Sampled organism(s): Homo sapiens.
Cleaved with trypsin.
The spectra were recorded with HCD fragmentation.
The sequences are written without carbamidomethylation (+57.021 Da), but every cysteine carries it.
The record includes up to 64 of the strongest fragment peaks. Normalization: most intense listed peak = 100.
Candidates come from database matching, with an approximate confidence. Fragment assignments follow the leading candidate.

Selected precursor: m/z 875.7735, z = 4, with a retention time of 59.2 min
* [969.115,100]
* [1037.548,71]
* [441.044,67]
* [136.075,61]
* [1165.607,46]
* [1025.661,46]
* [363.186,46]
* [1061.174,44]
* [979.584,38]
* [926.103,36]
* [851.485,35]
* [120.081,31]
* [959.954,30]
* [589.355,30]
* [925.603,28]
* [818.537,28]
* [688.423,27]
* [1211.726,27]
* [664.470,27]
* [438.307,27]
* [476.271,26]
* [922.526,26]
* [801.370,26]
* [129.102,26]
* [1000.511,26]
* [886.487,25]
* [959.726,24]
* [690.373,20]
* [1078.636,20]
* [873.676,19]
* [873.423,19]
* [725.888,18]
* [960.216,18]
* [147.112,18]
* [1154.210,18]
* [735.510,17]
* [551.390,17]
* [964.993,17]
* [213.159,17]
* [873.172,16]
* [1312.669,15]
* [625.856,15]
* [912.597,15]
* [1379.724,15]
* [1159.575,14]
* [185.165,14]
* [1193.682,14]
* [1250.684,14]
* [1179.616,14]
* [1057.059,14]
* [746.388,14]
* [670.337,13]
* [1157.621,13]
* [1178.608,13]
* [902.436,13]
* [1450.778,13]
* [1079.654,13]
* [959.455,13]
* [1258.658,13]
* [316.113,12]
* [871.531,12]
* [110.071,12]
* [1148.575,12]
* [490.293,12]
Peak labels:
y1+ +K	147.112
y9+	912.597
y15++	818.537
y17++ +TL	925.603
y18++ +S	969.115
y19++ +L	1025.661
y20++ +A	1061.174
y22++ +GE	1154.210
y23++ +D	1211.726
y26+++ +EDV	922.526
b4+	438.307
b5+ +I	551.390
b6+ +I	664.470
b7+ +A	735.510
b9+ +ED	979.584
b9++	490.293
b10+ +V	1078.636
b11+ +D	1193.682
b12+ +G	1250.684
b12++	625.856
b13+ +E	1379.724
b13++	690.373
b14+ +A	1450.778
b14++	725.888
y1-H2O+	129.102
prec-NH3++++	871.531
int AED	316.113
y17++ isotope	926.103
ID: KPLVIIAEDVDGEALSTLVLNRLKVGLQVVAVK, probability 90%
Mods: none; Precursor mass error: -3.0 ppm; Matched intensity: 45%; Protein's organism: Homo sapiens; Measured neutral mass: 3499.065 Da